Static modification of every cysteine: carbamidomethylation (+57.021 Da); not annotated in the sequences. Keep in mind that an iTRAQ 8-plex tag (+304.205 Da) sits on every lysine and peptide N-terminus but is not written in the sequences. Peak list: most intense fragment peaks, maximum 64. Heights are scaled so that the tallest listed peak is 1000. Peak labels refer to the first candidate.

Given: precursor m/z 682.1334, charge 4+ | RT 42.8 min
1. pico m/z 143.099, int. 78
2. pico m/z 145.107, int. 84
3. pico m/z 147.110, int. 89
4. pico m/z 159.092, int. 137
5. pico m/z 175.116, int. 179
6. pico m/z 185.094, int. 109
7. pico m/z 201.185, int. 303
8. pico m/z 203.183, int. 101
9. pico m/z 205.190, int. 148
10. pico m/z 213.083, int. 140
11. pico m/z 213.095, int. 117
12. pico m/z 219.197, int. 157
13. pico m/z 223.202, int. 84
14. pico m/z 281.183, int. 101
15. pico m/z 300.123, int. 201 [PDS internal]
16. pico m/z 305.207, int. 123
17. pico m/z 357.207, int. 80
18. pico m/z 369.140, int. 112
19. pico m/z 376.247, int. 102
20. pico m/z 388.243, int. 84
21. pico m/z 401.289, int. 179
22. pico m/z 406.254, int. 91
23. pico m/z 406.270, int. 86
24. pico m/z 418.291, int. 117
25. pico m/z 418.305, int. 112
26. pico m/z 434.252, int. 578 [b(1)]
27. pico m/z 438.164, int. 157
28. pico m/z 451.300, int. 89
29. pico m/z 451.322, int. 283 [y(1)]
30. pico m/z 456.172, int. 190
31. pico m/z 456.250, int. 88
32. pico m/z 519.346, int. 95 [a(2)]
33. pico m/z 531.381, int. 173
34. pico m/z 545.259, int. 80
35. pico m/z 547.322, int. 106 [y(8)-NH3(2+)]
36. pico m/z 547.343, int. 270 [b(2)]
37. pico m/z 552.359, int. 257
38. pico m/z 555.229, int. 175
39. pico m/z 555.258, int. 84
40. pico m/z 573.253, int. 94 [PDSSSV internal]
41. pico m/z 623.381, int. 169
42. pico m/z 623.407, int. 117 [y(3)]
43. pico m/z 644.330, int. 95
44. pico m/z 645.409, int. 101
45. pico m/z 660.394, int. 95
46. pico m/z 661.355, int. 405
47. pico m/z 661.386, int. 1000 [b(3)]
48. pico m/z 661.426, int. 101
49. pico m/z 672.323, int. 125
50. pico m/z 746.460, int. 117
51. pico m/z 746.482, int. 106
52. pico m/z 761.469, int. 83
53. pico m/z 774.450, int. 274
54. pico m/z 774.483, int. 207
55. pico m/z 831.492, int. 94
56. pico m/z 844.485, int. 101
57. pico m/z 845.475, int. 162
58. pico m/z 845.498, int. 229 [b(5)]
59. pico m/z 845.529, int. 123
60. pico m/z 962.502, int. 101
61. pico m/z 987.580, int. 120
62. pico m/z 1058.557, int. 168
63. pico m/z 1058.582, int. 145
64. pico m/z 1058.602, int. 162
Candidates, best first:
- EINLAPDSSSVVVSGLMVATK (90%)
Modified residues: only the fixed ones | Calculated monoisotopic mass: 2724.5193 Da | Error: -5.4 ppm | Bond coverage: 6 of 20 | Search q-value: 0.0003 | Protein match: Fibronectin (FN1, A0ABI7ZUC0) | Location: 1858-1878 | Species: Felis catus | Precursor neutral mass: 2724.504 Da

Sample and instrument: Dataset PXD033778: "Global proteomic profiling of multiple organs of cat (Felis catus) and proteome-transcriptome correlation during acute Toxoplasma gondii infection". The sample originates from Felis catus. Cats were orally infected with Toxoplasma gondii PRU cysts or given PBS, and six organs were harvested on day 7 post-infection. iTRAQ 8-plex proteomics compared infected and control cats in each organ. The sample: time: 7 days post-infection. Digestion protease: trypsin. The data come from TripleTOF 5600.